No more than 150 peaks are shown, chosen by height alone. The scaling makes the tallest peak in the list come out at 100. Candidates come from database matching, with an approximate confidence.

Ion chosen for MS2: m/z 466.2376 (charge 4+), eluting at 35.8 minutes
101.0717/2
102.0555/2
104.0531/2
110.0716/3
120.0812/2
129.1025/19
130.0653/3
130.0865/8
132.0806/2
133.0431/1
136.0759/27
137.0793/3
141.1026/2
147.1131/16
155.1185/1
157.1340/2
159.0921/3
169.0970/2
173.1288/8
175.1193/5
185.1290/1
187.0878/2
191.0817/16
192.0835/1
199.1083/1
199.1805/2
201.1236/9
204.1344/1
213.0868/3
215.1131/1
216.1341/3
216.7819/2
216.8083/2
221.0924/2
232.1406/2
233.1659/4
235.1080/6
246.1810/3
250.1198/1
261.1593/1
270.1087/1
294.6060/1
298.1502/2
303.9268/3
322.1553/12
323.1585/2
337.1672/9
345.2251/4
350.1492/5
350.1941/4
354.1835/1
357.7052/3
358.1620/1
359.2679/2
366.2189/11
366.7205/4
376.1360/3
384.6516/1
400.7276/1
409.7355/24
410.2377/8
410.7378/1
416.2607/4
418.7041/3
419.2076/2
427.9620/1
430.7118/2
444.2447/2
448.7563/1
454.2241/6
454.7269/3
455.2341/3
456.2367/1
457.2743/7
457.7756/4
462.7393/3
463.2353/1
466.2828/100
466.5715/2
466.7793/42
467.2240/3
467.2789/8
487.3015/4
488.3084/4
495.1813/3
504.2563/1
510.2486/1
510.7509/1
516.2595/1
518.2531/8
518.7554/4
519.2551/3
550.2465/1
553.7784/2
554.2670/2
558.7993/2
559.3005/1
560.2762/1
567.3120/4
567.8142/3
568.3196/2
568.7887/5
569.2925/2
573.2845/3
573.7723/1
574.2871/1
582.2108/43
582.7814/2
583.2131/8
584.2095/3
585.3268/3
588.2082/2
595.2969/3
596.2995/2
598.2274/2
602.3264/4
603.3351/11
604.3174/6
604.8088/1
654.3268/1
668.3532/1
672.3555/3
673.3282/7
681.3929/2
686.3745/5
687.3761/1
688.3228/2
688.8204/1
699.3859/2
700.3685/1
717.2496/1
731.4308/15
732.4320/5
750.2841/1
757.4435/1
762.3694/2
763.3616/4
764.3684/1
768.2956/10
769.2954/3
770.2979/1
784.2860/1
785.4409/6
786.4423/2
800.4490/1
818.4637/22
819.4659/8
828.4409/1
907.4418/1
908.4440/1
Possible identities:
1. LREHGNEAQAGPDAALGR, probability 0.90
PTMs: none | Error: +1.2 ppm | Backbone bonds with an ion: 11 of 17 | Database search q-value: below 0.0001 | Protein: 3'(2'),5'-bisphosphate nucleotidase 1 (Bpnt1, A0A1B0GRV0) | Protein positions: 165-182 | Order not fixed by the main ion series: L1-N6, A10-G11
Assigned peaks: b9^2 518.2531, b8^2 454.2241, y1 175.1193, y6 602.3264, y5 487.3015, y4 416.2607, y3 345.2251, b9^2 isotope 518.7554, y7^2 350.1941, imm. H 110.0716, b7^2 418.7041, b9^2 2nd isotope 519.2551, b8^2 isotope 454.7269, imm. E 102.0555, imm. Q 101.0717, y7 699.3859, y2 232.1406, b7^2 isotope 419.2076, b13^2 688.3228, b8 isotope 908.4440, b8 907.4418, b13^2 isotope 688.8204, b11-17^2 573.7723, y2-17 215.1131, b6^2 354.1835
Probable co-eluting peptide: LSKDELVK (2+, m/z 466.28): y1 147.1131, b2 201.1236, y2 246.1810, y3 359.2679, b4 444.2447, y4 488.3084, y5 603.3351, b6 686.3745, y6 731.4308, b7 785.4409, y7 818.4637

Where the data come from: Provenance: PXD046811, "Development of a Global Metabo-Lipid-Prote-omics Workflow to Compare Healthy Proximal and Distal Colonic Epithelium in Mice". Sample species: Mus musculus. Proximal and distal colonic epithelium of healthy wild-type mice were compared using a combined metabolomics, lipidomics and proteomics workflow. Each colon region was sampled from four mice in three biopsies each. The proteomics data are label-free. Proteolysis was carried out with trypsin. Setup: Q Exactive HF-X, HCD.